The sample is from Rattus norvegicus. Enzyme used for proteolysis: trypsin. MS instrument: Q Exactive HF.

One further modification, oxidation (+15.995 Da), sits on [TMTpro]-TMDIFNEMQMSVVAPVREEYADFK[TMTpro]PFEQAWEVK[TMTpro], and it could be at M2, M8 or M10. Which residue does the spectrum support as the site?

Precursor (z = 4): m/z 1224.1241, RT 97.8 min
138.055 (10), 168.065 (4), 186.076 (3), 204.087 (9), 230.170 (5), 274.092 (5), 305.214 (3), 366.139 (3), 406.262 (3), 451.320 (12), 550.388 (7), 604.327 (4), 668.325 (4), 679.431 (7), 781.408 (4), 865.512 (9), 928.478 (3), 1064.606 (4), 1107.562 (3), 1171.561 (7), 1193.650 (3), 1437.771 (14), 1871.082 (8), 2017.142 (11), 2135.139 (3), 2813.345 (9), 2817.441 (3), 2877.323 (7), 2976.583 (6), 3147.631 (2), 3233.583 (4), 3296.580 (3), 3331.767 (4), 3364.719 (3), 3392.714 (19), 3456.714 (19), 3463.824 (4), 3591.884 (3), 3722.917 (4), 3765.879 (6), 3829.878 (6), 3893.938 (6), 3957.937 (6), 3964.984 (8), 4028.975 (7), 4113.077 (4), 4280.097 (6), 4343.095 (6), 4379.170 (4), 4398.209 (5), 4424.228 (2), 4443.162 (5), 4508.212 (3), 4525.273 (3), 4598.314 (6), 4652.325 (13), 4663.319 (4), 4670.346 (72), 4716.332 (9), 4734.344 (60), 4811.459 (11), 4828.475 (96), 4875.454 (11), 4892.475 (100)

The modification sits at M2, so the peptide is [TMTpro]-TM[Oxidation]DIFNEMQMSVVAPVREEYADFK[TMTpro]PFEQAWEVK[TMTpro]. A modification at M2 accounts for b3 at 668.325, b7 at 1171.561 and y29 at 4113.077, whereas one at M8 does not. Ion(s) b3 at 668.325, b7 at 1171.561 and y29 at 4113.077: match for M2, no match for M10.

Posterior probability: 0.99
Annotation:
* 305.21 = intact tag
* 406.26 = b1
* 451.32 = y1
* 550.39 = y2
* 604.33 = b3-CH4SO
* 668.33 = b3
* 679.43 = y3
* 781.41 = b4
* 865.51 = y4
* 928.48 = b5
* 1064.61 = y6
* 1107.56 = b7-CH4SO
* 1171.56 = b7
* 1193.65 = y7
* 1437.77 = y9
* 2017.14 = y11
* 2813.35 = b22-CH4SO
* 2877.32 = b22
* 2976.58 = y19
* 3392.71 = b24-CH4SO
* 3456.71 = b24
* 3463.82 = y24
* 3591.88 = y25
* 3722.92 = y26
* 3765.88 = b27-CH4SO
* 3829.88 = b27
* 3893.94 = b28-CH4SO
* 3957.94 = b28
* 3964.98 = b29-CH4SO
* 4028.98 = b29
* 4113.08 = y29
* 4280.10 = b31-CH4SO
* 4379.17 = b32-CH4SO
* 4424.23 = y32-CH4SO
* 4443.16 = b32